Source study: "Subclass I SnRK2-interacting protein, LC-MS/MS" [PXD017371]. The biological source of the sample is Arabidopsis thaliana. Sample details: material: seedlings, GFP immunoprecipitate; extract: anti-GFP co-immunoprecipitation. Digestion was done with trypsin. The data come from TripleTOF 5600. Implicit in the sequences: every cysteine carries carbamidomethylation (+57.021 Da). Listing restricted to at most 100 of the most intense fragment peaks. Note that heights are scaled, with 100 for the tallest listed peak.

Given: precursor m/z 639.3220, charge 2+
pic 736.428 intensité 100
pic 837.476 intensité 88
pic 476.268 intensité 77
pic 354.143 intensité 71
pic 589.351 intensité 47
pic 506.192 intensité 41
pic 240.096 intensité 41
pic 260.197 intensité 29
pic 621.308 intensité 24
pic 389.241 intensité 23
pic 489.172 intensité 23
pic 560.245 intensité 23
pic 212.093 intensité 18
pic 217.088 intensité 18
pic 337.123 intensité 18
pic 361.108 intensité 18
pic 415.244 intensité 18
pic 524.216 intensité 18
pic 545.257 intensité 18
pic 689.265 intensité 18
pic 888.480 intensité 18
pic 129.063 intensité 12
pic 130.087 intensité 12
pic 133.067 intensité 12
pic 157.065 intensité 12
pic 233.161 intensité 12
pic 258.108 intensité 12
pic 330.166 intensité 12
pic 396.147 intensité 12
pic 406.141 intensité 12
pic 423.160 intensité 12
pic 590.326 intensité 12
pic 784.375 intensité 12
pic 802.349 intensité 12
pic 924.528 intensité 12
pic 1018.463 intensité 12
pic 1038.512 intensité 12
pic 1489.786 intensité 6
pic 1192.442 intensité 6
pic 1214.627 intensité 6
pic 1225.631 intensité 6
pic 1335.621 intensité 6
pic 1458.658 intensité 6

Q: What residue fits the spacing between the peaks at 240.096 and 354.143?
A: Gap: 114.047 | Match: asparagine (N) | Residue mass: 114.043

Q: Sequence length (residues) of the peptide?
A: It contains 11 residues.

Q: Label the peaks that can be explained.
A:
260.197 → y2 +LK
389.241 → y3 +E
476.268 → y4 +S
589.351 → y5 +L
736.428 → y6 +F
837.476 → y7 +T
240.096 → b2 +[Gln->pyro-Glu]-QQ
354.143 → b3 +N
1018.463 → b9
130.087 → y1-NH3
423.160 → b4-H2O
524.216 → b5-H2O
784.375 → b7-H2O
330.166 → int. LSE

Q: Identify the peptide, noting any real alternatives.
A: [Gln->pyro-Glu]-QQNSTFLSELK (very strong, 99%)

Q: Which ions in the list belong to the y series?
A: y2, y3, y4, y5, y6 and y7.